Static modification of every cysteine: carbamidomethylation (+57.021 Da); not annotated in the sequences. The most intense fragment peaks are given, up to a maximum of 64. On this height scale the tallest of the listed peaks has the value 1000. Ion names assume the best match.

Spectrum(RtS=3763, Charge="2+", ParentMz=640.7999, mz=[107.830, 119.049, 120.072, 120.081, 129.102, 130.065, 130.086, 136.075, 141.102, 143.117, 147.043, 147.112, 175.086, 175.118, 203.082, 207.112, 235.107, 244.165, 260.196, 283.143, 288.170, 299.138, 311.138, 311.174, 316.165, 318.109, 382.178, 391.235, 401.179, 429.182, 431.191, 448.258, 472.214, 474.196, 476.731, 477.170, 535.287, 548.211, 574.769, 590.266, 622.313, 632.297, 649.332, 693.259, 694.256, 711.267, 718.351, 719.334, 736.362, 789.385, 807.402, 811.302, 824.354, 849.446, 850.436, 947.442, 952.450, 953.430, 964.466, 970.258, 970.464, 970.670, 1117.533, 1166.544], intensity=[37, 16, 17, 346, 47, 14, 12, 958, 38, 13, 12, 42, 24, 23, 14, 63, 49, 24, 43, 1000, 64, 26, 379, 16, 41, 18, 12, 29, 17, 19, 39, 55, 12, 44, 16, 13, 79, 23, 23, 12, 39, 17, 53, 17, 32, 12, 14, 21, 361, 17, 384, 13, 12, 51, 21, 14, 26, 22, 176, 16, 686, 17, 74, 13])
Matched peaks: 120.081 imm F, 129.102 y1-H2O, 130.086 y1-NH3, 136.075 imm Y, 147.112 y1, 207.112 internal-YA-CO, 235.107 internal-YA, 260.196 y2, 283.143 a2, 311.138 b2, 316.165 y6-H2O(2+), 391.235 y3, 448.258 y4, 474.196 b3, 476.731 y9-H2O(2+), 535.287 y5, 649.332 y6, 718.351 y7-H2O, 719.334 y7-NH3, 736.362 y7, 789.385 y8-H2O, 807.402 y8, 952.450 y9-H2O, 953.430 y9-NH3, 970.464 y9, 1117.533 y10
Candidate sequences: {"YFYASNSGMLK": 0.99}
Modifications: none
Calculated monoisotopic mass: 1279.5907 Da
Mass error: -4.3 ppm
Intensity explained: 83%
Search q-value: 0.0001
Precursor neutral mass: 1279.585 Da

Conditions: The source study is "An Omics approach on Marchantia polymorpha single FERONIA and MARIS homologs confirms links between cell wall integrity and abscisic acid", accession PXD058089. Sample origin: Marchantia polymorpha. The sample: run type: fraction series; material: thallus with rhizoids; pooled conditions: Tak-1, Tak-2, Mpfer-1, Mpmri-1; extract: strong cation exchange fractionation; fraction: SCX fraction 7. Proteins were proteolysed with trypsin. Acquired on Q Exactive Plus with HCD.